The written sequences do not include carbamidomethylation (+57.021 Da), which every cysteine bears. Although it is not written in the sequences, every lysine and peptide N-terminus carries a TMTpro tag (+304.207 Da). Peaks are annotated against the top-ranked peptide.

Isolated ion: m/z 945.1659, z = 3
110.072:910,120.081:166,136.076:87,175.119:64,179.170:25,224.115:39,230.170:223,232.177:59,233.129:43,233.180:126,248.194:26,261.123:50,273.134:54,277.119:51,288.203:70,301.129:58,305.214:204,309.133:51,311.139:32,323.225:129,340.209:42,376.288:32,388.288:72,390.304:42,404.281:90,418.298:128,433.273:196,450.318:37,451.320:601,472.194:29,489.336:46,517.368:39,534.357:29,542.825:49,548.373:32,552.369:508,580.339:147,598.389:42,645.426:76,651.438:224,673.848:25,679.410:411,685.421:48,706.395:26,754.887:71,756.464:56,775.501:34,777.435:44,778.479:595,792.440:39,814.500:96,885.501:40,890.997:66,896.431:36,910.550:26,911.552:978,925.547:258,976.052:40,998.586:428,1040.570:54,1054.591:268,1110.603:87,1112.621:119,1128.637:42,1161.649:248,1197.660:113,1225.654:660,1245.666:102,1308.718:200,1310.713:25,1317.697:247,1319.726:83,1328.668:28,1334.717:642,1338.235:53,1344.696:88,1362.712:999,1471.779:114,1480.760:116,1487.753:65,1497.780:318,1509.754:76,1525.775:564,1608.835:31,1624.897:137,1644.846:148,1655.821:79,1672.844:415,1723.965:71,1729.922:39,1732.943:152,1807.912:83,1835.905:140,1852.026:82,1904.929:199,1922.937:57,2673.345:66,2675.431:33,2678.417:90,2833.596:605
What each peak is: y1+ +K 451.32; y2+ +T 552.37; y3+ +V 651.44; y4+ +Y 814.50; y5+ +P 911.55; y6+ +S 998.59; y7+ +Y 1161.65; y8+ +F 1308.72; y9+ +Y 1471.78; y10+ +H 1608.84; b1+ +Q 433.27; b2+ +F 580.34; b3+ +V 679.41; b4+ +V 778.48; b5+ +F 925.55; b6+ +E 1054.59; b8+ +GN 1225.65; b9+ +H 1362.71; b10+ +Y 1525.78; b11+ +F 1672.84; b12+ +Y 1835.91; b13+ +S 1922.94; y2-H2O+ 534.36; b9-H2O+ 1344.70; b11-NH3+ 1655.82; b13-H2O+ 1904.93; a8+ 1197.66; a9+ 1334.72; a10+ 1497.78; a11+ 1644.85; a12+ 1807.91; internal PY-CO 233.13; internal PY 261.12; internal HY-CO 273.13; internal FE 277.12; internal HY 301.13; internal GNH 309.13; internal YF 311.14; internal GNHY 472.19; imm H 110.07; imm F 120.08; imm Y 136.08; whole tag 305.21
Candidate: QFVVFEGNHYFYSPYVTK (confident)
Mods: only the fixed ones | Formula: C125[13C]14H195N25[15N]4O34 | Mass error: -0.5 ppm | Bond coverage: 16 of 17 | Source protein: Dolichyl-diphosphooligosaccharide--protein glycosyltransferase subunit 1 (RPN1, A0A9F2Q318) | Taxon: Python bivittatus | Residues the ladder does not order: G7-N8

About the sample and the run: Derived from Python bivittatus. Recorded for this sample: material: heart ventricle tissue; mixed: pooled feeding timepoints (TMT multiplex). Protease used: trypsin. These spectra were measured on Q Exactive HF-X. The peak lists were processed by MaxQuant, which moves fragments of known charge to their 1+ m/z.